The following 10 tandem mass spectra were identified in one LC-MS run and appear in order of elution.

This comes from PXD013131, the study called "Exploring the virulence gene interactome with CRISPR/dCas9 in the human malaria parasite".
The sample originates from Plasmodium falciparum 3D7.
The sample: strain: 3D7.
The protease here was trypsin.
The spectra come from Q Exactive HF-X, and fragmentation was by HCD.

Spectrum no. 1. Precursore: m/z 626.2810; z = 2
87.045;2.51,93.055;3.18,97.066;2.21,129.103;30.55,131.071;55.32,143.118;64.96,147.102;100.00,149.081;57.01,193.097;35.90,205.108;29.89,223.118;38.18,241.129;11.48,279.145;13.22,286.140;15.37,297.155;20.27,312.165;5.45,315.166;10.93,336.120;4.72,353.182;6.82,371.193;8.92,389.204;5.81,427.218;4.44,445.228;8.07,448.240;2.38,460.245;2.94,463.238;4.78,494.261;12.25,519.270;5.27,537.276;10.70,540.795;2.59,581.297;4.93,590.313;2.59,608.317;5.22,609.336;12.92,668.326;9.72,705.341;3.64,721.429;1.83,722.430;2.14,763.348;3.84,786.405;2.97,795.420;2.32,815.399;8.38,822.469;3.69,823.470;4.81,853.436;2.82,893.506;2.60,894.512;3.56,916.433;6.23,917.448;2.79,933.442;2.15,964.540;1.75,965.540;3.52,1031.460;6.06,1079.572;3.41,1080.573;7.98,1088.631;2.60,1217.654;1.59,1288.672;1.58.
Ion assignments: 494.261 y4 | 581.297 y5 | 668.326 y6 | 815.399 y7 | 916.433 y8 | 1031.460 y9 | 336.120 b3 | 129.103 y1-H2O | 193.097 a2
Interpretation: GYDTFSSPSYK (prob. 90%)
Cleavages seen: 6 of 10
Source protein: Subtilisin-like protease 1 (SUB1, Q8I0V0)
Protein's organism: Plasmodium falciparum
Measured neutral mass: 1250.547 Da
Order taken from the database: G1-Y2, P8-K11

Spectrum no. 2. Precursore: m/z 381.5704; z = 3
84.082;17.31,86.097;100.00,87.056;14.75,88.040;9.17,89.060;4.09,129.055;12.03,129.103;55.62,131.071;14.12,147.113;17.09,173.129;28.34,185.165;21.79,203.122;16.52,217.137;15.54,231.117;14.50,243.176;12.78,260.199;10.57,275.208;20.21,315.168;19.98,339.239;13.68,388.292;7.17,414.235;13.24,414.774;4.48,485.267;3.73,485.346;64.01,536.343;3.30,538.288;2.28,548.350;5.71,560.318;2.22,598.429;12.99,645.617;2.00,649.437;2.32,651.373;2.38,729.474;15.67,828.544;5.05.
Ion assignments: 147.113 y1 | 275.208 y2 | 388.292 y3 | 485.346 y4 | 243.176 y4++ | 598.429 y5 | 729.474 y6 | 828.544 y7 | 414.774 y7++ | 315.168 b3 | 414.235 b4 | 129.103 y1-H2O | 87.056 a1 | 203.122 int. VM-CO | 231.117 int. VM | 339.239 int. PLK | 84.082 imm. K-NH3 | 86.097 imm. L/I
Interpretation: NSLVMIPLKK (prob. 99%)
Cleavages seen: 7 of 9
Source protein: 60S ribosomal protein L13 (PF3D7_0814000, Q8IAX6)
Protein's organism: Plasmodium falciparum
Measured neutral mass: 1141.689 Da
Order taken from the database: N1-L3

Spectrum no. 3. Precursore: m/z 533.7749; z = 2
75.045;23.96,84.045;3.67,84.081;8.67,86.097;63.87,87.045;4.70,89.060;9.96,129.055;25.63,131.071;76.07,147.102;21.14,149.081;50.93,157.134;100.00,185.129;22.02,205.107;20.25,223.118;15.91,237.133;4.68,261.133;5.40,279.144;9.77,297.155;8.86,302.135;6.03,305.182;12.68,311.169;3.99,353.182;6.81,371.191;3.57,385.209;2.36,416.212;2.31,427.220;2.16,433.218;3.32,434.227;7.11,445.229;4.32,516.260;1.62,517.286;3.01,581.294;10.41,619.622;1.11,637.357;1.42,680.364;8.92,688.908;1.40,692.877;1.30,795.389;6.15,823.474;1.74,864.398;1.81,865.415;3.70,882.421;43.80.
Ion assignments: 305.182 y3 | 434.227 y4 | 581.294 y5 | 680.364 y6 | 795.389 y7 | 882.421 y8 | 185.129 b2 | 416.212 y4-H2O | 157.134 a2 | 302.135 int. SDV | 84.045 imm. E-H2O | 84.081 imm. K-NH3 | 86.097 imm. L/I
Interpretation: AISDVFEGTK (prob. 99%)
Cleavages seen: 6 of 9
Source protein: 60S ribosomal protein L1, putative (PF3D7_1441200, Q8IL58)
Protein's organism: Plasmodium falciparum
Measured neutral mass: 1065.535 Da
Order taken from the database: A1-I2, G8-K10

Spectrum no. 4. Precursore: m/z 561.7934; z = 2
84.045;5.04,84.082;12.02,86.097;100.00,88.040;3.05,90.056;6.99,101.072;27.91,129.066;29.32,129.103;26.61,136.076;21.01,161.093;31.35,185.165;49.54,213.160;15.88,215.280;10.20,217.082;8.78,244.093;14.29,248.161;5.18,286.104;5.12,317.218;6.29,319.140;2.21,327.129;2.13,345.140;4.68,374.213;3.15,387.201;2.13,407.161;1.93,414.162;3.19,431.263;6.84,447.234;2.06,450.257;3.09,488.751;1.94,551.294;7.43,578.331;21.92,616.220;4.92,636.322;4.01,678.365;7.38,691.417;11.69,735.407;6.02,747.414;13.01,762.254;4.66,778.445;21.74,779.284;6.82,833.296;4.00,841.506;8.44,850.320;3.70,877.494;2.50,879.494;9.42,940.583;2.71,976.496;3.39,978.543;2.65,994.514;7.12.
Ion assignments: 317.218 y3 | 431.263 y4 | 578.331 y5 | 691.417 y6 | 778.445 y7 | 879.494 y8 | 994.514 y9 | 129.066 b2 | 244.093 b3 | 345.140 b4 | 129.103 y1-H2O | 327.129 b4-H2O | 414.162 b5-H2O | 101.072 a2 | 217.082 int. DT | 319.140 int. FNG | 84.082 imm. K-NH3 | 86.097 imm. L/I | 88.040 imm. D
Interpretation: GADTSIFNGIK (prob. 99%)
Cleavages seen: 7 of 10
Source protein: Glideosome-associated connector (PF3D7_1361800, A0A5K1K8J3)
Protein's organism: Plasmodium falciparum
Measured neutral mass: 1121.572 Da
Order taken from the database: G1-A2, G9-K11

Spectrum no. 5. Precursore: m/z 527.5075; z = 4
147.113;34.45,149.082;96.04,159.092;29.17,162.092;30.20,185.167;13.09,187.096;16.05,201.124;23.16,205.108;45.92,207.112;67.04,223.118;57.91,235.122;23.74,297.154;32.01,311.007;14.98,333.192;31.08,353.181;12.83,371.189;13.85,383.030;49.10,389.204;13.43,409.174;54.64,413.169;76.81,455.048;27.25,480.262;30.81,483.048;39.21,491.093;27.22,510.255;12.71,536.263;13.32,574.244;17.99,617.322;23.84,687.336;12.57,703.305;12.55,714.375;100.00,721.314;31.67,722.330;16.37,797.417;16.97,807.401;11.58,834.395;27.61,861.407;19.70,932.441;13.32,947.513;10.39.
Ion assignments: 147.113 y1 | 333.192 y2 | 480.262 y3 | 617.322 y4 | 714.375 y5 | 861.407 y6 | 932.441 y7 | 721.314 b6 | 834.395 b7 | 703.305 b6-H2O | 207.112 a2 | 159.092 imm. W
Interpretation: FSNEKDLLNNAM[+15.9949]PHFWK (prob. 99%)
Cleavages seen: 9 of 16
Source protein: Elongation factor 1-gamma, putative (PF3D7_1338300, A0A5K1K967)
Protein's organism: Plasmodium falciparum
Measured neutral mass: 2106.001 Da
Order taken from the database: F1-D6, L8-N10

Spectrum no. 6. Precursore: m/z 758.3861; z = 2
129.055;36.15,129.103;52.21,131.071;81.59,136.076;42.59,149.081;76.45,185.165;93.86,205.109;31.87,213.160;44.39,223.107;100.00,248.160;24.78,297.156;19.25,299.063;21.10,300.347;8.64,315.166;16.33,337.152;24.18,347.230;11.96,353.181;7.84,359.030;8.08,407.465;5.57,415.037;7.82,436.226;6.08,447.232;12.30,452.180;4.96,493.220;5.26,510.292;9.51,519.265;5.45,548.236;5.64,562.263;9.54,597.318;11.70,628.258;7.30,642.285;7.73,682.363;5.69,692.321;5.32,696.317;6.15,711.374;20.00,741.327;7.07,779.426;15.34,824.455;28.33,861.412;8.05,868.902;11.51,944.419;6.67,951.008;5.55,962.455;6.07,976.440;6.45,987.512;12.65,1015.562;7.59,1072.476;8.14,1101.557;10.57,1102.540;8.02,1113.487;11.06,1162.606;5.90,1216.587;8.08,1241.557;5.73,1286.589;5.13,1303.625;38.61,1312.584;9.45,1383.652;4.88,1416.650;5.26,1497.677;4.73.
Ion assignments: 248.160 y2 | 347.230 y3 | 510.292 y4 | 597.318 y5 | 711.374 y6 | 824.455 y7 | 987.512 y8 | 1101.557 y9 | 1216.587 y10 | 1303.625 y11 | 213.160 b2 | 692.321 b6 | 129.103 y1-H2O | 1286.589 y11-NH3 | 185.165 a2 | 297.156 int. LNS-H2O | 315.166 int. LNS | 136.076 imm. Y
Interpretation: VLSDNYLNSYVTK (prob. 99%)
Cleavages seen: 10 of 12
Source protein: Sphingomyelin phosphodiesterase (PF3D7_1238600, Q8I537)
Protein's organism: Plasmodium falciparum
Measured neutral mass: 1514.758 Da
Order taken from the database: V1-L2, T12-K13

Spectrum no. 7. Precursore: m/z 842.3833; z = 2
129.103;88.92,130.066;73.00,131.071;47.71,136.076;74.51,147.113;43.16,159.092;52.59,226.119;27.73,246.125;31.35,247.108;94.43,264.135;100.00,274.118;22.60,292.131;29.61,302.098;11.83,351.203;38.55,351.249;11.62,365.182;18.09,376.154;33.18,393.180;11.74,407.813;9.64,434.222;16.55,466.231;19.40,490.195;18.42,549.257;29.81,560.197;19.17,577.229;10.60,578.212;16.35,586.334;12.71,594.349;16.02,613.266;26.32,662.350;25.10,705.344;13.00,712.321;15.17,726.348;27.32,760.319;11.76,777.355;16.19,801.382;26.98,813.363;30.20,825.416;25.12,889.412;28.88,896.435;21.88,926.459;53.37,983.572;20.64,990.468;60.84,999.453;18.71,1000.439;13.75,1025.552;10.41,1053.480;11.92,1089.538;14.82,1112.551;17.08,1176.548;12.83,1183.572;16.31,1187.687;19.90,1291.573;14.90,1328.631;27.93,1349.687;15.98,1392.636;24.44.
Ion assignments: 147.113 y1 | 351.203 y3 | 466.231 y4 | 613.266 y5 | 726.348 y6 | 889.412 y7 | 990.468 y8 | 1089.538 y9 | 1176.548 y10 | 1291.573 y11 | 1392.636 y12 | 292.131 b2 | 393.180 b3 | 129.103 y1-H2O | 662.350 y6-CH4SO | 825.416 y7-CH4SO | 926.459 y8-CH4SO | 1328.631 y12-CH4SO | 274.118 b2-H2O | 376.154 b3-NH3 | 490.195 b4-H2O | 577.229 b5-H2O | 578.212 b5-NH3 | 777.355 b7-H2O | 1053.480 b9-H2O | 264.135 a2 | 365.182 a3 | 136.076 imm. Y
Interpretation: QYTDSVTYLM[+15.9949]DGFK (prob. 99%)
Cleavages seen: 11 of 13
Source protein: Merozoite surface protein 9 (MSP9, Q8I5D2)
Protein's organism: Plasmodium falciparum
Measured neutral mass: 1682.752 Da
Order taken from the database: Q1-Y2, G12-F13

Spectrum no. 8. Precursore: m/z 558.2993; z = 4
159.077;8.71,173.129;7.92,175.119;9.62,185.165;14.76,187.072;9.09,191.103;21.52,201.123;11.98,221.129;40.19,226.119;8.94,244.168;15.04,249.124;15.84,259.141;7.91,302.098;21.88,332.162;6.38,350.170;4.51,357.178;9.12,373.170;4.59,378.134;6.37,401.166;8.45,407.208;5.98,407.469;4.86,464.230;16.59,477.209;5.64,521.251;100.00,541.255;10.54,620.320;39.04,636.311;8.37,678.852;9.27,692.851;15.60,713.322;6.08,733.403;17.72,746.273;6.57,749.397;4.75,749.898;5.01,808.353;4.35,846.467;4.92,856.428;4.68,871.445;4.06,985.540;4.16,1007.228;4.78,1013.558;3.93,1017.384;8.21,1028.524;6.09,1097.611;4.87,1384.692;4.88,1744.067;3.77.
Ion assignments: 175.119 y1 | 407.208 y3 | 464.230 y4 | 521.251 y5 | 620.320 y6 | 733.403 y7 | 187.072 b2 | 302.098 b3 | 401.166 b4 | 1028.524 b9 | 636.311 b11++ | 1384.692 b12 | 692.851 b12++ | 749.397 b13++ | 259.141 y2-NH3 | 1013.558 y18-H2O++ | 846.467 b15-H2O++ | 159.077 a2 | 373.170 a4 | 357.178 int. EIN | 749.898 b13++ M+1
Interpretation: DADVKKEEINEIILVGGMTR (prob. 99%)
Cleavages seen: 12 of 19
Source protein: Heat shock protein 70 (PF3D7_1134000, Q8II24)
Protein's organism: Plasmodium falciparum
Measured neutral mass: 2229.168 Da
Order taken from the database: D1-A2, K5-I9, N10-E11, M18-T19

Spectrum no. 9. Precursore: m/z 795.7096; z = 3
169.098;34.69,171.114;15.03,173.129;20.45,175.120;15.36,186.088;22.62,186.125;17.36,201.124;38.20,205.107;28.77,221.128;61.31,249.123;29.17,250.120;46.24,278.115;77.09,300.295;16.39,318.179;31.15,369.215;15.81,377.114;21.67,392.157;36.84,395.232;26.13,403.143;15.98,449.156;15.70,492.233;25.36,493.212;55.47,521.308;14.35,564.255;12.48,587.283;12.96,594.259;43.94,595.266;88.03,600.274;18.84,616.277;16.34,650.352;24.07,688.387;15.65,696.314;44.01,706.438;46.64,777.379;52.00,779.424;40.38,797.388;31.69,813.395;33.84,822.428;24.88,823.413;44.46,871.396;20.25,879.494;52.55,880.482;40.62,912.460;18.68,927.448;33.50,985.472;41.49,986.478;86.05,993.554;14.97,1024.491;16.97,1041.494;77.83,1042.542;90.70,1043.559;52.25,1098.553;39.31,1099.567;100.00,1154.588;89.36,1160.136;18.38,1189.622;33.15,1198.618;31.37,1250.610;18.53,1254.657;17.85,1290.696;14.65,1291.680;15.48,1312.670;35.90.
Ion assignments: 521.308 y4 | 650.352 y5 | 927.448 y7 | 1041.494 y8 | 1154.588 y9 | 600.274 b5 | 871.396 b8 | 616.277 b11++ | 1024.491 y8-NH3
Interpretation: NDKNQGVDM[+15.9949]NVLNNYENLFK (prob. 90%)
Cleavages seen: 7 of 19
Source protein: Merozoite surface protein 9 (MSP9, Q8I5D2)
Protein's organism: Plasmodium falciparum
Measured neutral mass: 2384.107 Da
Order taken from the database: N1-Q5, G6-D8, M9-V11, N14-Y15, N17-K20

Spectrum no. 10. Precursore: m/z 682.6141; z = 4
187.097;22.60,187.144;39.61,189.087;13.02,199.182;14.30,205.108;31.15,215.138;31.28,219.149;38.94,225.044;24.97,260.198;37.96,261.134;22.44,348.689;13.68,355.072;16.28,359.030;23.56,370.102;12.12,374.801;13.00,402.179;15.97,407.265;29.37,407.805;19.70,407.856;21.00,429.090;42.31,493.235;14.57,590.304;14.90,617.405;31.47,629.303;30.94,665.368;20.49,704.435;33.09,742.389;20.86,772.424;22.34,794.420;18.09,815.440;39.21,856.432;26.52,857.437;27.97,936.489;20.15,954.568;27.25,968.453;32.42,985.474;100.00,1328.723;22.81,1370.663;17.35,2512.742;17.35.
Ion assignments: 260.198 y2 | 407.265 y3 | 617.405 y5 | 704.435 y6 | 954.568 y8 | 1328.723 y12 | 815.440 y15++ | 402.179 b3 | 629.303 b5 | 742.389 b6 | 856.432 b7 | 985.474 b8 | 493.235 b8++ | 968.453 b8-NH3 | 187.144 int. TL-CO | 189.087 int. ST | 215.138 int. TL | 857.437 b7 M+1
Interpretation: YTHLNLNEISTLTSGEHLSPIFLK (prob. 99%)
Cleavages seen: 12 of 23
Source protein: 26S proteasome regulatory subunit RPN1, putative (PF3D7_0205900, O96153)
Protein's organism: Plasmodium falciparum
Measured neutral mass: 2726.427 Da
Order taken from the database: Y1-H3, L4-N5, S10-L12, T13-E16, H17-L18, P20-I21, L23-K24